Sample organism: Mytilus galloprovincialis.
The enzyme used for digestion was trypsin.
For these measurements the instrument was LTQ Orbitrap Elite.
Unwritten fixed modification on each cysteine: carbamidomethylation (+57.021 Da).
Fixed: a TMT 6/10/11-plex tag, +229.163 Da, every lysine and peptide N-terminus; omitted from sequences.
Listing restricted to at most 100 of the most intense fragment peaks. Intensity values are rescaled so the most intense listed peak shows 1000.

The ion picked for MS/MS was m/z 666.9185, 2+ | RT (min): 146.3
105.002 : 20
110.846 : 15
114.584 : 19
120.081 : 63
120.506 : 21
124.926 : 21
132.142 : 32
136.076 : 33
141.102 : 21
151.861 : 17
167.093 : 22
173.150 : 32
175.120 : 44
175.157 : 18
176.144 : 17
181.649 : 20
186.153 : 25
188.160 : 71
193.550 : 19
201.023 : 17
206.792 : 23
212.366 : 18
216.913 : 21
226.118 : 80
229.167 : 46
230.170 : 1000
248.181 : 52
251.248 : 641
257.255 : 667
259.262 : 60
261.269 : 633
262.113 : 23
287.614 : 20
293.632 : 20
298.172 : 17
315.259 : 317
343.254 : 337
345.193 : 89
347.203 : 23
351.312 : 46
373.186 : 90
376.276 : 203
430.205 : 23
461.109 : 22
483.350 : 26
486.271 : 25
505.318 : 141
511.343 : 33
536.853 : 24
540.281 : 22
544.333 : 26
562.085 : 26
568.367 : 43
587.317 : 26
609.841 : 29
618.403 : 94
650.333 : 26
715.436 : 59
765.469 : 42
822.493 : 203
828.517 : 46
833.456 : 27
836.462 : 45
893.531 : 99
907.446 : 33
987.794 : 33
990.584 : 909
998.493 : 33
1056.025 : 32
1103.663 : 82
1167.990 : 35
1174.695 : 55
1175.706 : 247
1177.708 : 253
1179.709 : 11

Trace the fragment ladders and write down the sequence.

Since the precursor at m/z 666.9185 has charge 2+, its neutral mass is 1331.822 Da.

y series, C-terminal end first, starting from the mass of water plus a proton (19.018):
y1 376.276: +357.258 = K(+229.16)
y2 505.318: +129.042 = E
y3 618.403: +113.085 = L/I
y4 765.469: +147.066 = F
y5 822.493: +57.024 = G
y6 893.531: +71.038 = A
y7 990.584: +97.053 = P
End of the y ladder to MH+: 342.25 = L/I with the terminal +229.16

b ladder as read from the N-terminus, with a proton (1.007) as the base:
b1 343.254: +342.247 = L/I with the terminal +229.16
b3 511.343: +168.089 = a gap consistent with A + P
b4 568.367: +57.024 = G
b5 715.436: +147.069 = F
b6 828.517: +113.081 = L/I
Delta mass, final b ion to full peptide (MH+ minus water): 486.30 = a gap consistent with E + K(+229.16)

Assigned peptide LPAGFLEK, theoretical mass 1331.822 Da. These steps cannot tell L from I.

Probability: 0.99
Labelled peaks: 230.17: whole tag, 990.58: y7, 343.25: b1, 315.26: a1, 376.28: y1, 822.49: y5, 505.32: y2, 893.53: y6, 618.40: y3, 373.19: internal PAGF, 226.12: internal PAG, 120.08: F immonium, 715.44: b5, 828.52: b6, 568.37: b4, 765.47: y4, 511.34: b3, 483.35: a3, 486.27: internal PAGFL